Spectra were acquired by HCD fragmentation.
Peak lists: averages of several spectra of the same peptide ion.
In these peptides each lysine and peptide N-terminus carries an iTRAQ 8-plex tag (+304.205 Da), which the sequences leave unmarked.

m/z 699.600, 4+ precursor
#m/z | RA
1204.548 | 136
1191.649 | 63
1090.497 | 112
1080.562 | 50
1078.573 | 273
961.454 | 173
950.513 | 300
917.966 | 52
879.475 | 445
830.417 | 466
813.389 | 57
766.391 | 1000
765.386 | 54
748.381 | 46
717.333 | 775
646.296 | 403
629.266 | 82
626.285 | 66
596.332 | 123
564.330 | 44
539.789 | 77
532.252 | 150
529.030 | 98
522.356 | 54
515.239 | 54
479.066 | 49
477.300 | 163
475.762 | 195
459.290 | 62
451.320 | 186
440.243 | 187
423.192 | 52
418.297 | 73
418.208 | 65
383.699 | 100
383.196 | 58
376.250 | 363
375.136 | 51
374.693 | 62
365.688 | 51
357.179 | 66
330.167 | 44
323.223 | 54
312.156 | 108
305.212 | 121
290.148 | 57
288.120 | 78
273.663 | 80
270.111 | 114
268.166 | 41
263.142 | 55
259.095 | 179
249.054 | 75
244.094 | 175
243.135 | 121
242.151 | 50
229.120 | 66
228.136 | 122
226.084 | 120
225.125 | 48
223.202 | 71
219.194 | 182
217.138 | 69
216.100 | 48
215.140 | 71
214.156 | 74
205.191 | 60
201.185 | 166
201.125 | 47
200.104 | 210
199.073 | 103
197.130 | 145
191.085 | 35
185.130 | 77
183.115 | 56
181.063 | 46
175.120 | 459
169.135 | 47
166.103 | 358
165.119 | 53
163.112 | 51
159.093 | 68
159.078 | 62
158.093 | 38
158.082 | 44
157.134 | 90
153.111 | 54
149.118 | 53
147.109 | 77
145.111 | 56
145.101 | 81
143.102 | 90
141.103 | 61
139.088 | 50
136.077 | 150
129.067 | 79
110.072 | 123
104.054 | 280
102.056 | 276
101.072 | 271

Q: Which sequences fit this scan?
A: ATSSDLAQIESALNEMIANNQDR, 0.99

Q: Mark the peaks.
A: imm. Q = 101.072; imm. E = 102.056; imm. M = 104.054; internal-LA-CO = 157.134; y1-NH3 = 158.093; internal-SA = 159.078; y1 = 175.120; internal-LA = 185.130; internal-AQ = 200.104; internal-DL-CO = 201.125; internal-QI-CO = 214.156; internal-IE-CO = 215.140; internal-NE-CO = 216.100; internal-IE-H2O = 225.125; internal-NE-H2O = 226.084; internal-LN = 228.136; internal-DL = 229.120; internal-QI = 242.151; internal-IE = 243.135; internal-NE = 244.094; internal-ESA-H2O = 270.111; internal-ESA = 288.120; y2 = 290.148; cleaved tag = 305.212; internal-IES-H2O = 312.156; internal-IES = 330.167; internal-LNE = 357.179; internal-NEM = 375.136; b1 = 376.250; y3 = 418.208; b2-H2O = 459.290; b2 = 477.300; y4 = 532.252; b3 = 564.330; y5-NH3 = 629.266; y5 = 646.296; y6 = 717.333; b5-H2O = 748.381; b5 = 766.391; y7-NH3 = 813.389; y7 = 830.417; b6 = 879.475; b7 = 950.513; y8 = 961.454; b8 = 1078.573; y9 = 1090.497; b9 = 1191.649; y10 = 1204.548

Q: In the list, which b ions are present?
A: b1, b2, b3, b5, b6, b7, b8 and b9.